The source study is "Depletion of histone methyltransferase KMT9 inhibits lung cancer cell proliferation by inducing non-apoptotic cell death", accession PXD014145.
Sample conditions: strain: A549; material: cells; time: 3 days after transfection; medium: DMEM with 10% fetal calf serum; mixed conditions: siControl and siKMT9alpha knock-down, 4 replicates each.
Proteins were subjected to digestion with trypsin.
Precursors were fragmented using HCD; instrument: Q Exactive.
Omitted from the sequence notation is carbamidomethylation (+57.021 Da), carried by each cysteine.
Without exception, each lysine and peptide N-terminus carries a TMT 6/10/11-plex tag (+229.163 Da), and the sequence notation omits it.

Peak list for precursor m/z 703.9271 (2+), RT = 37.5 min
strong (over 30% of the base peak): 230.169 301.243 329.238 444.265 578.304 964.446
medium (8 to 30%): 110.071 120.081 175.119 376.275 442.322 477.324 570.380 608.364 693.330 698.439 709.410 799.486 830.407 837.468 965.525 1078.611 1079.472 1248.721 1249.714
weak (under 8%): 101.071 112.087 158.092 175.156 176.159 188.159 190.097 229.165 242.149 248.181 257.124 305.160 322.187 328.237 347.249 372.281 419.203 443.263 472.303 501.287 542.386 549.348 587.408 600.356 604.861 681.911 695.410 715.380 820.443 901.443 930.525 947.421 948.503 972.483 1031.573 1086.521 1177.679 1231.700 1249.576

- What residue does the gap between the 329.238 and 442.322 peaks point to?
  The match is leucine or isoleucine (L/I): gap 113.084, residue mass 113.084.

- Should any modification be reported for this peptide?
  No modifications to list.

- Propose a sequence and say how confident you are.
  VLQQTMTK
How sure: 99%

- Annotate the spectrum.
  immonium Q 101.07, tag ion 230.17, a1 301.24, b1 329.24, y1 376.28, b2 442.32, y2 477.32, a3 542.39, b3 570.38, y3 608.36, prec-NH3²⁺ 695.41, b4 698.44, y4 709.41, b5 799.49, y5-NH3 820.44, y5 837.47, b6 930.53, y6-NH3 948.50, y6 965.53, b7 1031.57, y7 1078.61

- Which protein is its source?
  Mitochondrial genome maintenance exonuclease 1 (MGME1, Q9BQP7), residues 136 to 143.